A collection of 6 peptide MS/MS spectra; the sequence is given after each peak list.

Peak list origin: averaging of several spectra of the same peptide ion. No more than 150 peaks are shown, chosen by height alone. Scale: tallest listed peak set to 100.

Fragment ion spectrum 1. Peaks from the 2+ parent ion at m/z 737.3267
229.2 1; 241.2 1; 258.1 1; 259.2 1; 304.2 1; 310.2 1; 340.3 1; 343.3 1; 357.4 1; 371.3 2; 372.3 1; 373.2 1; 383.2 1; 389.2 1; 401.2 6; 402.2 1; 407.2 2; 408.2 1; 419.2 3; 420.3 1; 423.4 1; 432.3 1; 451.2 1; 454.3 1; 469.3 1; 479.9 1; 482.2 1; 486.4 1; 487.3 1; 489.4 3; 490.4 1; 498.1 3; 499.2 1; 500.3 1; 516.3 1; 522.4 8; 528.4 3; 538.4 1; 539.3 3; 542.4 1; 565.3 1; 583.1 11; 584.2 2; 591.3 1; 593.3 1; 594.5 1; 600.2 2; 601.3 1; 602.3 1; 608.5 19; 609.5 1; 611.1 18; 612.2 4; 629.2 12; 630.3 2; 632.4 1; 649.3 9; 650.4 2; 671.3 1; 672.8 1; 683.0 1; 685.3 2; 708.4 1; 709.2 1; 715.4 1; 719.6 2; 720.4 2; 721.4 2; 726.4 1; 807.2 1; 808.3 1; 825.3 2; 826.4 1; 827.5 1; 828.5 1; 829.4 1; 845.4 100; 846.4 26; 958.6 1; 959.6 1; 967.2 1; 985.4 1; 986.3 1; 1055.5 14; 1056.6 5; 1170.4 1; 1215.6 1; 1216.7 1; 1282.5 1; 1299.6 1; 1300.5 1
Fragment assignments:
- y4, 489.4
- y5, 649.3
- y7, 845.4
- y9, 1055.5
- y9^2, 528.4
- y10^2, 608.5
- b3, 419.2
- b5, 629.2
- b7, 825.3
- b3-18, 401.2
- b4-18, 498.1
- b5-18, 611.1
- b3-18 M+1, 402.2
- b3 M+1, 420.3
- y4 M+1, 490.4
- b4-18 M+1, 499.2
- b5-18 M+1, 612.2
- b5 M+1, 630.3
- y5 M+1, 650.4
- b7 M+1, 826.4
- y7 M+1, 846.4
- y9 M+1, 1056.6
Rank 1: EEC[Carbamidomethyl]PIPVC[Carbamidomethyl]GQER
Est. probability: 90%
Explained intensity: 79% | Cleavages seen: 5 of 11

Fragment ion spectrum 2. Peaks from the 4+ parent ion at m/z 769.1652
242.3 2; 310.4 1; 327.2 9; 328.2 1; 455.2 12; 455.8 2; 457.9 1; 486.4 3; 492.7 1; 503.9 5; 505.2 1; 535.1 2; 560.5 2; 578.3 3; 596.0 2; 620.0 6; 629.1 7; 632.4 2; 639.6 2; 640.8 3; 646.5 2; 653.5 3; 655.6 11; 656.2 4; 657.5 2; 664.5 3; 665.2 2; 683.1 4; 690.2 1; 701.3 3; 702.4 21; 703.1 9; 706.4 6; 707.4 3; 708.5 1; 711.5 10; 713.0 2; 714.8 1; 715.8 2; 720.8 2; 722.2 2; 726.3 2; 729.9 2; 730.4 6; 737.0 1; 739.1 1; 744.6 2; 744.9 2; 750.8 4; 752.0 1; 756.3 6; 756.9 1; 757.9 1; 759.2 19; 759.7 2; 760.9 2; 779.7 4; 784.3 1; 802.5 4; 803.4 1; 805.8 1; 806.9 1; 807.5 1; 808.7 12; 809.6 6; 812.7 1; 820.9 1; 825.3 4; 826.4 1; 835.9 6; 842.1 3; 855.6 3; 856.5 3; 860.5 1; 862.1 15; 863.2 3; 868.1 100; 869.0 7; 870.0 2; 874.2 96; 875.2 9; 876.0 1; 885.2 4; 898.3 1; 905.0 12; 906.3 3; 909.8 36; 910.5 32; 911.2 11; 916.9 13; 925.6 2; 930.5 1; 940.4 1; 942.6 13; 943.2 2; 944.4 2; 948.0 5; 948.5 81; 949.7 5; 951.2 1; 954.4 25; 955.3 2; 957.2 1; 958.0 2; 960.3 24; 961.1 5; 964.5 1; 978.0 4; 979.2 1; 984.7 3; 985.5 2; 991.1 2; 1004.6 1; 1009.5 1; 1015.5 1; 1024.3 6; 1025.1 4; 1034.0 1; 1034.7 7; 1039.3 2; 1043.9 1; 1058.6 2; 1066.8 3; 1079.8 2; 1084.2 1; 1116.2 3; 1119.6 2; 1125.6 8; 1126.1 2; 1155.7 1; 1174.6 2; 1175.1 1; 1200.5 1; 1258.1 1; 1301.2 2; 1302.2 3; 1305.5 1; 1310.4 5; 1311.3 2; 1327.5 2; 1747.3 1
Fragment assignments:
- y8^2, 503.9
- y9, 1119.6
- y12^2, 702.4
- y13^2, 759.2
- y14^2, 808.7
- y15^2, 874.2
- y16^2, 909.8
- y17^2, 960.3
- y18^2, 1024.3
- y20^2, 1125.6
- y21^2, 1174.6
- y24^2, 1310.4
- y25^3, 916.9
- y26^3, 954.4
- b3, 327.2
- b4, 455.2
- b8, 825.3
- b18^2, 942.6
- b19^2, 978.0
- b20^2, 1034.7
- y24-18^3, 868.1
- y25-18^3, 910.5
- y26-18^3, 948.5
- b8 M+1, 826.4
Rank 1: NVLQPSSVDSQTAMVLVNAIVFKGLWEK
Est. probability: 99%
Explained intensity: 62% | Cleavages seen: 15 of 27 | Protein's organism: Gallus gallus

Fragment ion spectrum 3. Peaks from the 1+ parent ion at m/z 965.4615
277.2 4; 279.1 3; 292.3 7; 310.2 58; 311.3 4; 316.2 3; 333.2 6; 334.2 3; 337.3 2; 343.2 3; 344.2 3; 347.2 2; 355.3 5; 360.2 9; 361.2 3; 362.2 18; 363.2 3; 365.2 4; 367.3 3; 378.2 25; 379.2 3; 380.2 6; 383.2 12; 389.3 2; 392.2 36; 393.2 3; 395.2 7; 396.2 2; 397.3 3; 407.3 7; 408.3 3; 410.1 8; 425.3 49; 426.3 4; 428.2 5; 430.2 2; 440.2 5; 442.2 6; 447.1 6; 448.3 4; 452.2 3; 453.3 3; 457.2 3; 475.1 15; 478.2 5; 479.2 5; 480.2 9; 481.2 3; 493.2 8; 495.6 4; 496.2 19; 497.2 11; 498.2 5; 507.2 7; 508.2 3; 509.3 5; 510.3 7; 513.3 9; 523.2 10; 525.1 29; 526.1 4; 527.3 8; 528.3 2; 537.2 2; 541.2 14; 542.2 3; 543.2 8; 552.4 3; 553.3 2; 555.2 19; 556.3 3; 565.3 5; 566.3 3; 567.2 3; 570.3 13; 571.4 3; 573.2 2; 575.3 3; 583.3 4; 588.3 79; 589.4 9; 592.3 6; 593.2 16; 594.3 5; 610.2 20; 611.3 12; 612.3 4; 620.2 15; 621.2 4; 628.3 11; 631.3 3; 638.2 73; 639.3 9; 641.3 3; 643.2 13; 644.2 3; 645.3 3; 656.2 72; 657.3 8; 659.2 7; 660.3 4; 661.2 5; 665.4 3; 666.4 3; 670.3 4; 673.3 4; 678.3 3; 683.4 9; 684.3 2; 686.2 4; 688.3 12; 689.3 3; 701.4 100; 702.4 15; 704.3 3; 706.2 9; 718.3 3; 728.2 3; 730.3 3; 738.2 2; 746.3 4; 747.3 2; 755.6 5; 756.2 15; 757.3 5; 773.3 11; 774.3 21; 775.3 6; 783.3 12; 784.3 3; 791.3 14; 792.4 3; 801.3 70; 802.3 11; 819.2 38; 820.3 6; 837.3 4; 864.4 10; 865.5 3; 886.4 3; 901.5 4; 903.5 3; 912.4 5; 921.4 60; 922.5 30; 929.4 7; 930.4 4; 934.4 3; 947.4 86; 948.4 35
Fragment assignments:
- y2, 310.2
- y3, 425.3
- y4, 588.3
- y5, 701.4
- y6, 864.4
- b3, 378.2
- b4, 541.2
- b5, 656.2
- y4-18, 570.3
- y5-18, 683.4
- b4-18, 523.2
- b5-18, 638.2
- b6-18, 801.3
- a4, 513.3
- a5, 628.3
- a6, 791.3
- precursor-18, 947.4
- b3 M+1, 379.2
- y3 M+1, 426.3
- b4 M+1, 542.2
- y4-18 M+1, 571.4
- y4 M+1, 589.4
- b5-18 M+1, 639.3
- b5 M+1, 657.3
- y5-18 M+1, 684.3
- y5 M+1, 702.4
- b6-18 M+1, 802.3
- y6 M+1, 865.5
Rank 1: TYLYDYK
Est. probability: 99%
Explained intensity: 47% | Cleavages seen: 5 of 6 | Protein's organism: Gallus gallus

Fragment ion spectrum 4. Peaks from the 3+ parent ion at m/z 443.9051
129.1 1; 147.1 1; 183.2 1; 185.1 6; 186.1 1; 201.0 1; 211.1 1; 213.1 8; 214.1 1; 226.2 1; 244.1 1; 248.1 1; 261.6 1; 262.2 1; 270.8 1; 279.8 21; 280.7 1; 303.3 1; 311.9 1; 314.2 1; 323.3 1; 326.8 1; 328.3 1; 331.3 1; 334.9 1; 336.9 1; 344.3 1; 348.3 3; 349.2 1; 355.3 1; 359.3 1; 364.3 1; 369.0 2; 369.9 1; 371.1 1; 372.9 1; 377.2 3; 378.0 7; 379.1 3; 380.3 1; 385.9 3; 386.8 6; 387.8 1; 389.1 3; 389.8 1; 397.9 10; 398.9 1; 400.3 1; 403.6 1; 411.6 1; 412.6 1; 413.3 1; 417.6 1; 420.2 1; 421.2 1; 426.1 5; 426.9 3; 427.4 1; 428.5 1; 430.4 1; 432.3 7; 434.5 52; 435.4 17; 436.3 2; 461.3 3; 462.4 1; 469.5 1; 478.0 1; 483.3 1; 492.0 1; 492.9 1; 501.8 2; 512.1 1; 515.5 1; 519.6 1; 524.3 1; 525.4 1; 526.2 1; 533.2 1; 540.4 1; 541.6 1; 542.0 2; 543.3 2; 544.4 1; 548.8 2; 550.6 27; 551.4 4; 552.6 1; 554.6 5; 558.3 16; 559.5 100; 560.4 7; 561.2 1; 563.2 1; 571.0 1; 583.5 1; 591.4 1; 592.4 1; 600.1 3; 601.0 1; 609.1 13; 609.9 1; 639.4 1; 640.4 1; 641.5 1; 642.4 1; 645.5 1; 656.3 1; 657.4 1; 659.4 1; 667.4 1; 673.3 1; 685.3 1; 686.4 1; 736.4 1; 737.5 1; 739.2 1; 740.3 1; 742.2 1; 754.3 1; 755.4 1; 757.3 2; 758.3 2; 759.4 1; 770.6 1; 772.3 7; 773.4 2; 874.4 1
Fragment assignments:
- y3, 348.3
- y4, 461.3
- y5, 558.3
- y5^2, 279.8
- y10^2, 559.5
- y11^2, 609.1
- b2, 213.1
- b7, 772.3
- b7^2, 386.8
- a2, 185.1
- y10-18^2 or y10-17^2, 550.6
- y4 M+1, 462.4
- b7 M+1, 773.4
Rank 1: LVDKDNSPISNK
Est. probability: 99%
Explained intensity: 51% | Cleavages seen: 5 of 11 | Protein's organism: Gallus gallus

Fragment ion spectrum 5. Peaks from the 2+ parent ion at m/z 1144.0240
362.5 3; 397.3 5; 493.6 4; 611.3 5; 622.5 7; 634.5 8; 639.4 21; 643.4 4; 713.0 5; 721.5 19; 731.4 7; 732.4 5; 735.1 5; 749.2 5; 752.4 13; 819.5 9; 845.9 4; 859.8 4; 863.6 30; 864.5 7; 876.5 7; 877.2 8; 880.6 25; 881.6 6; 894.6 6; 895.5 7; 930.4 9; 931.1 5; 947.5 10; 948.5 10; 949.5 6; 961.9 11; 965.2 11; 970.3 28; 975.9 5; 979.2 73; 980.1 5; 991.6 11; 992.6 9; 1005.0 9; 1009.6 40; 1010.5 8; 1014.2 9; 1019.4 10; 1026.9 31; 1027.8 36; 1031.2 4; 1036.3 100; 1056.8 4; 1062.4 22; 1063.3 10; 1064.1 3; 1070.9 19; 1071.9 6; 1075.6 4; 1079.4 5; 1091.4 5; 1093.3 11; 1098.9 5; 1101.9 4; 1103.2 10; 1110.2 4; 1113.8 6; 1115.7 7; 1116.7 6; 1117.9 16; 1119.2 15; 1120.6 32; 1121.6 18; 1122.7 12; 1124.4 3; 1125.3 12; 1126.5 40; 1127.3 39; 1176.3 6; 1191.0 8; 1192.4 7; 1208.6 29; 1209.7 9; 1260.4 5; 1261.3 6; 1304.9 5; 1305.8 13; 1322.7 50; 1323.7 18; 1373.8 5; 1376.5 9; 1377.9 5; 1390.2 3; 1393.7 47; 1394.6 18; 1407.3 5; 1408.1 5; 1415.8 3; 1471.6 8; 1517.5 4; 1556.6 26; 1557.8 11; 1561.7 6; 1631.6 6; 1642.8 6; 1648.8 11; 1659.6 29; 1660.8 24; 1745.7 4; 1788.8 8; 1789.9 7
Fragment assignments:
- y3, 397.3
- y5, 639.4
- y6, 752.4
- y7, 880.6
- y8, 1009.6
- y10, 1208.6
- y11, 1322.7
- y12, 1393.7
- y15, 1788.8
- y16^2, 930.4
- y17^2, 979.2
- y18^2, 1036.3
- b7, 731.4
- b10, 1079.4
- b15, 1648.8
- y8-18, 991.6
- y9-17, 1120.6
- y14-17, 1642.8
- b6-17, 611.3
- b9-18, 947.5
- b10-17, 1062.4
- b12-18, 1260.4
- b14-18, 1517.5
- b15-17, 1631.6
- b16-17, 1745.7
- y7 M+1, 881.6
- y8-18 M+1, 992.6
- y8 M+1, 1010.5
- b10-17 M+1, 1063.3
- y9-17 M+1, 1121.6
- y10 M+1, 1209.7
- y11 M+1, 1323.7
- y12 M+1, 1394.6
- y15 M+1, 1789.9
Rank 1: TDNPAECYANAQEQLNQHIK
Est. probability: 99%
Explained intensity: 47% | Cleavages seen: 13 of 19 | Protein's organism: Gallus gallus

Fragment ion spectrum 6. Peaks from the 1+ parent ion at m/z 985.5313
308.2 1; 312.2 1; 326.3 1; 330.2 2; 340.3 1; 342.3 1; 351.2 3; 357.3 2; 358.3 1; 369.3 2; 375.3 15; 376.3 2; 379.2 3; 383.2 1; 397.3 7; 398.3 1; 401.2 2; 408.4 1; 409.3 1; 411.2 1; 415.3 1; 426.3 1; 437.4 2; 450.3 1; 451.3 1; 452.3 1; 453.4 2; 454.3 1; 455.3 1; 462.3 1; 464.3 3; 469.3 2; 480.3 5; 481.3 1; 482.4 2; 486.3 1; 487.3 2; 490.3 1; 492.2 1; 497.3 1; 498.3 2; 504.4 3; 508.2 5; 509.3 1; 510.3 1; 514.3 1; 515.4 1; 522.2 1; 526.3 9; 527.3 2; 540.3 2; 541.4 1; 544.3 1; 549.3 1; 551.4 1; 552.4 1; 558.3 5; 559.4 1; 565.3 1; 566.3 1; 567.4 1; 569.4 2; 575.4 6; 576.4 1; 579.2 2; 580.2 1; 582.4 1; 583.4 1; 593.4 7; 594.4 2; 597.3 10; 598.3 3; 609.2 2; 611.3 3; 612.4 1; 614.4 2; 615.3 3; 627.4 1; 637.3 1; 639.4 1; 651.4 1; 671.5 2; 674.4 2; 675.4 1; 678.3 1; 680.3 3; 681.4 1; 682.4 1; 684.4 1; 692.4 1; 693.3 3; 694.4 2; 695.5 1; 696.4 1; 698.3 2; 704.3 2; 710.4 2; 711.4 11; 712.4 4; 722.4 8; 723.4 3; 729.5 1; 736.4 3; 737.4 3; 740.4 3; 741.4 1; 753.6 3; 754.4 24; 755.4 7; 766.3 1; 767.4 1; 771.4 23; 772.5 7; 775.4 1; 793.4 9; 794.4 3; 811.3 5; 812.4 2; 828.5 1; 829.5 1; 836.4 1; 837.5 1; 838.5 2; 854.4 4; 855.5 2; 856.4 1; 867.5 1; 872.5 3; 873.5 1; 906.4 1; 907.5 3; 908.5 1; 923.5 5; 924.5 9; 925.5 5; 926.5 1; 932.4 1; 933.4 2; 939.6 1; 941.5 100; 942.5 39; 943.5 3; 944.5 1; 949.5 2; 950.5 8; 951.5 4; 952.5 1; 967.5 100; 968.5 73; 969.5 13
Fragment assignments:
- y3, 375.3
- y7, 771.4
- y7-17, 754.4
- b7-18, 722.4
- b8-18, 793.4
- precursor-18, 967.5
- y3 M+1, 376.3
- b7-18 M+1, 723.4
- y7-17 M+1, 755.4
- y7 M+1, 772.5
- b8-18 M+1, 794.4
Rank 1: LTPVAEEAR
Est. probability: 99%
Explained intensity: 28% | Cleavages seen: 2 of 8 | Protein's organism: Gallus gallus

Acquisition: Sample source (organism): Gallus gallus. Fragmentation: CID. MS2 resolution: low (0.5 m/z tolerance).